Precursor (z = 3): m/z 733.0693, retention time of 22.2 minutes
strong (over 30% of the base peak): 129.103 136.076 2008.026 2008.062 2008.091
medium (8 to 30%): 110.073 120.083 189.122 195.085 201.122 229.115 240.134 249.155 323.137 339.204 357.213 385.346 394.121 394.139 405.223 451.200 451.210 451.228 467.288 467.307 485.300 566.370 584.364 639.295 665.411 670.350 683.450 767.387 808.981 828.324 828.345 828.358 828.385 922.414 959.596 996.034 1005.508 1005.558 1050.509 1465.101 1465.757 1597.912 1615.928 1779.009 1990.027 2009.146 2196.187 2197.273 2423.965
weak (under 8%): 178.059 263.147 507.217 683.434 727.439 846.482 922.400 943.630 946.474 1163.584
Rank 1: EKKVVVYLQKLDTAYDDLG
Match probability: 0.90
Lower-ranked matches: none found
Calculated mass: 2196.1678 Da
Share of listed intensity explained: 25%
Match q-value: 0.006
Protein match: Dipeptidyl peptidase 1 (CTSC, P53634)
Position in protein: 61-79
Protein's organism: Homo sapiens
Order not shown by the fragments: E1-V4, Y7-L8, Q9-A14, L18-G19
Fragment annotation: imm(Y) at 136.076 | b2-H2O at 240.134 | b4 at 485.300 | b14 at 1615.928 | b6 at 683.450 | int(YDD) at 394.121 | b17-H2O²⁺ at 996.034 | b5-H2O at 566.370 | y2 at 189.122 | b15 at 1779.009 | b14-H2O at 1597.912 | b8 at 959.596 | int(KLD) at 357.213

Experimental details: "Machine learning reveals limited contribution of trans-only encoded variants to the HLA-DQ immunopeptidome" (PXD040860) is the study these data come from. The biological material was derived from Homo sapiens. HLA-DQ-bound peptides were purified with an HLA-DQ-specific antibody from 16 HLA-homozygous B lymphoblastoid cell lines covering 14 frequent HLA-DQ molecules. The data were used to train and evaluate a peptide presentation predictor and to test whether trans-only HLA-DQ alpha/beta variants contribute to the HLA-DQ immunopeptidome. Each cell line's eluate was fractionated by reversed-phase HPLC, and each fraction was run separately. Experimental condition: run type: fraction series; strain: IHW09090; material: HLA-homozygous B lymphoblastoid cells; medium: RPMI with 15% fetal bovine serum and sodium pyruvate; extract: HLA-DQ-bound peptides (SPVL3 antibody affinity eluate); fraction: RP-HPLC fraction 24. Enzyme: none (no digestion step). Acquired on TripleTOF 5600.